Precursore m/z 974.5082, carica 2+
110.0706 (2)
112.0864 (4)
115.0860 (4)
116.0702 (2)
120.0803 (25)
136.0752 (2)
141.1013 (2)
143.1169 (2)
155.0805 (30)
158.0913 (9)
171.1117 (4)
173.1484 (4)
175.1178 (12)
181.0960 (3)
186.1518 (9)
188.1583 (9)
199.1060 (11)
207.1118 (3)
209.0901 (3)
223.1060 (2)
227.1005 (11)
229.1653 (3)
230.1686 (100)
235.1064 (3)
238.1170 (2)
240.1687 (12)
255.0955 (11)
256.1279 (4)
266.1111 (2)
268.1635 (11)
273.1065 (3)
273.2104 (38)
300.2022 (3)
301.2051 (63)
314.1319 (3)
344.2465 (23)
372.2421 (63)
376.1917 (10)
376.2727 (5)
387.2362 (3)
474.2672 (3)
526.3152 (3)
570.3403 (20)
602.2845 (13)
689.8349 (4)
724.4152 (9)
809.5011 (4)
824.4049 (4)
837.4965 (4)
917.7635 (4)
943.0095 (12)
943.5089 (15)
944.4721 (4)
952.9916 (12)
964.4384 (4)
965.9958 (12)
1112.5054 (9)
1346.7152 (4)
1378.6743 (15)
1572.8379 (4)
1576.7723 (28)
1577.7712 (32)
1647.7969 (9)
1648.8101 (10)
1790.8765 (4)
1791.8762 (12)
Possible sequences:
1. [+229.1629]-AAPTPGIFSFQPESNR, 99%
Modified residues: a TMT 6/10/11-plex tag on the N-terminus; Precursor mass error: -1.8 ppm; Explained intensity: 79%; Neutral mass: 1947.002 Da
Annotated peaks: 230.17 cleaved tag | 301.21 b1 | 372.24 b2 | 273.21 a1 | 1577.77 y14 13C | 155.08 internal PG | 1576.77 y14 | 120.08 immonium F | 344.25 a2 | 570.34 b4 | 1378.67 y12 | 602.28 y5 | 966.00 parent-NH3²⁺ | 175.12 y1 | 268.16 internal PGI | 227.10 internal PE | 199.11 internal PT | 1648.81 y15 13C | 376.19 y3 | 724.42 b6 | 158.09 y1-NH3 | 1647.80 y15 | 689.83 y12²⁺ | 809.50 a7 | 837.50 b7 | 964.44 y8 | 171.11 internal GI | 824.40 y15²⁺ | 1346.72 b11 | 256.13 internal TPG | 112.09 immonium R-NH3 | 235.11 internal FS | 209.09 internal PE-H2O | 181.10 internal PT-H2O | 314.13 internal PES | 207.11 internal FS-CO | 143.12 internal GI-CO | 238.12 internal TPG-H2O

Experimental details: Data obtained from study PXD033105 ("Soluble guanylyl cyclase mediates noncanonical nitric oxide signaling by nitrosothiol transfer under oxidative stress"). The study covers Mus musculus and Rattus norvegicus. Protein cleavage by trypsin. What were the spectra measured on? Q Exactive HF.